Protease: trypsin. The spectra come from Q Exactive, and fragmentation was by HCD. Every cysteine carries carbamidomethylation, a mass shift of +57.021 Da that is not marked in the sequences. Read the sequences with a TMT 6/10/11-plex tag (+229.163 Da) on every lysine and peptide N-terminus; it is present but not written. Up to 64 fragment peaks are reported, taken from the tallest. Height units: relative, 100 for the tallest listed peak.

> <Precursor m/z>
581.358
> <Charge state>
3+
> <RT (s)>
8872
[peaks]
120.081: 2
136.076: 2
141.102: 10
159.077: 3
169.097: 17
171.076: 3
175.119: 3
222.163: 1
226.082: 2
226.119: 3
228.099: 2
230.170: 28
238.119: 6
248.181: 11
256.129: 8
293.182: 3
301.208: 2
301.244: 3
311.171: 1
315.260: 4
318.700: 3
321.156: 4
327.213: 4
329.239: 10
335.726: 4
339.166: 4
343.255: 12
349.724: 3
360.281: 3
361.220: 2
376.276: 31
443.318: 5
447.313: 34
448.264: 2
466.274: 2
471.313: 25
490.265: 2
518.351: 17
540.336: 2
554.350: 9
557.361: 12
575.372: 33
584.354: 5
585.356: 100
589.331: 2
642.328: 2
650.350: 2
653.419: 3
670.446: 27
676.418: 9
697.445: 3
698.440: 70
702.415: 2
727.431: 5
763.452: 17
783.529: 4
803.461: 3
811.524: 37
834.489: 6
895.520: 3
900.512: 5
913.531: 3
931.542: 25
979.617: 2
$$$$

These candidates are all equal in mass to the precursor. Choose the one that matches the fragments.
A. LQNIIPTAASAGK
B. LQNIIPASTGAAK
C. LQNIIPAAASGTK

The answer is LQNIIPASTGAAK, option B.

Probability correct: 99%
Annotation:
141.102,internal PA-CO
159.077,internal AS
169.097,internal PA
230.170,tag ion
238.119,internal PAS-H2O
256.129,internal PAS
315.260,a1
343.255,b1
376.276,y1
443.318,a2
447.313,y2
466.274,y8^2
471.313,b2
518.351,y3
557.361,a3
575.372,y4
585.356,b3
670.446,a4
676.418,y5
698.440,b4
763.452,y6
783.529,a5
811.524,b5
834.489,y7
913.531,y8-H2O
931.542,y8
979.617,b7